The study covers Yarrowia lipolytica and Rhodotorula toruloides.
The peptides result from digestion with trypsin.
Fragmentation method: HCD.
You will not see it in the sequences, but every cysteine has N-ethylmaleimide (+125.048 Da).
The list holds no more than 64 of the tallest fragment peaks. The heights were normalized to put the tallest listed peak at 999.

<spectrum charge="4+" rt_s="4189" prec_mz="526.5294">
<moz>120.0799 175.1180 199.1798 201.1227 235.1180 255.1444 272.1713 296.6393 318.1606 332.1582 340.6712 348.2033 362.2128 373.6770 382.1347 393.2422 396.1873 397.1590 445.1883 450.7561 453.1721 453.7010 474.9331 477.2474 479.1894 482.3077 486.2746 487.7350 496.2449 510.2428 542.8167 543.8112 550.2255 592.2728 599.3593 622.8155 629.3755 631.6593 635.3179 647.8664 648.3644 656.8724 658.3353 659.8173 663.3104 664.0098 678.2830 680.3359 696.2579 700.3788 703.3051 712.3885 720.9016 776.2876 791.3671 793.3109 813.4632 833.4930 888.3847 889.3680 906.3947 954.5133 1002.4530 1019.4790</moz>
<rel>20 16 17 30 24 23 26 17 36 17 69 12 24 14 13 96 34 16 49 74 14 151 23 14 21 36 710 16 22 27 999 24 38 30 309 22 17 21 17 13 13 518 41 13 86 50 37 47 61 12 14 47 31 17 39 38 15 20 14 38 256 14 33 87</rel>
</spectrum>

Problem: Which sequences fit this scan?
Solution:
1. LPHEDAQDLLADRFPLPR 0.99

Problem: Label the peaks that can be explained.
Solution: 120.08 [F immonium], 175.12 [y_1], 235.12 [int(PH)], 255.14 [y_2-NH3], 272.17 [y_2], 296.64 [b_5++], 332.16 [b_6++], 348.20 [b_3], 362.21 [y_9+++], 382.13 [int(HED)], 393.24 [y_6++], 396.19 [b_7++], 445.19 [b_8-NH3++], 450.76 [y_7++], 453.17 [int(HEDA)], 453.70 [b_8++], 477.25 [b_4], 479.19 [int(PHED)], 482.31 [y_4], 486.27 [y_8++], 510.24 [b_9++], 542.82 [y_9++], 550.23 [int(PHEDA)], 592.27 [b_5], 599.36 [y_10++], 629.38 [y_5], 631.66 [y_16+++], 635.32 [a_6], 647.87 [y_11-H2O++], 648.36 [y_11-NH3++], 656.87 [y_11++], 659.82 [b_12++], 663.31 [b_6], 664.01 [y_17+++], 678.28 [int(PHEDAQ)], 712.39 [y_12-NH3++], 720.90 [y_12++], 791.37 [b_7], 888.38 [b_8-H2O], 889.37 [b_8-NH3], 906.39 [b_8], 954.51 [y_8-NH3], 1002.45 [b_9-NH3], 1019.48 [b_9]

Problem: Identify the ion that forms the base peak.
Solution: The peak at m/z 542.8167 comes from y_9++, that is, the last 9 residues (LADRFPLPR), charge 2+.

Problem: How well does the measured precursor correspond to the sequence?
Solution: The calculated m/z equals 526.5300; accordingly, the error equals -1.1 ppm.

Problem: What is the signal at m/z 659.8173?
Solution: m/z 659.8173: b_12++, the first 12 residues (LPHEDAQDLLAD), charge 2+.